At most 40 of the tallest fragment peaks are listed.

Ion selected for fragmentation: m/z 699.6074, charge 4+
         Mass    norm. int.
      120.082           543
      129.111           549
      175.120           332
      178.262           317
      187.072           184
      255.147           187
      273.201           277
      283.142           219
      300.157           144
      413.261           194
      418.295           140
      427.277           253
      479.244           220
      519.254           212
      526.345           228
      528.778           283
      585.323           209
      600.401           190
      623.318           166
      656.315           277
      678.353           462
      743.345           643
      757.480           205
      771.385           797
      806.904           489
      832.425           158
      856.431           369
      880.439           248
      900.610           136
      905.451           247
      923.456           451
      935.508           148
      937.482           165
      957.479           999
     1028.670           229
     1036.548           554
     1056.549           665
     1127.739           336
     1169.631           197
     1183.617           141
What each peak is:
y1 +R	175.120
y5	519.254
y6 +H	656.315
y7 +S	743.345
y8 +L	856.431
y9 +T	957.479
y9++	479.244
y10 +V	1056.549
y10++	528.778
y11 +I	1169.631
y11++	585.323
y13++ +GE	678.353
y15++ +GE	771.385
y16++ +A	806.904
y17++ +F	880.439
y24+++	832.425
b10	923.456
b11 +L	1036.548
b12 +F	1183.617
b4-H2O	283.142
b10-H2O	905.451
internal GE	187.072
internal IGE	300.157
immonium F	120.082
Best match: GGSVIGEHSVLFAGEGEIVTLSHSAADR
Confidence in the match: confident
Modified residues: none
Elemental formula: C120H191N35O42
Precursor error: +4.3 ppm
Matched intensity: 71%
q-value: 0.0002
Protein match: 4-hydroxy-tetrahydrodipicolinate reductase (dapB, Q2KDU1)
Location: 214-241
Organism: Rhizobium etli
Observed mass: 2794.400 Da
Residues the ladder does not order: G1-V4, I5-V10, G14-E15, G16-E17, S24-D27

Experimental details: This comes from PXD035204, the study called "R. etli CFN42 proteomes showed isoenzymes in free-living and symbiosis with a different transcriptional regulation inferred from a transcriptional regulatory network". Species: Rhizobium etli CFN 42. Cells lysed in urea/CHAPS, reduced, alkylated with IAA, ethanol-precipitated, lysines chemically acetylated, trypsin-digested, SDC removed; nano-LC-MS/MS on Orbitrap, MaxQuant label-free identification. Recorded for this sample: strain: CFN42; material: bacteroids from root nodules; setting: symbiosis with Phaseolus vulgaris; time: 18 days post-inoculation. The peptides result from digestion with trypsin. The fragmentation method was HCD, and the measurements were made on LTQ.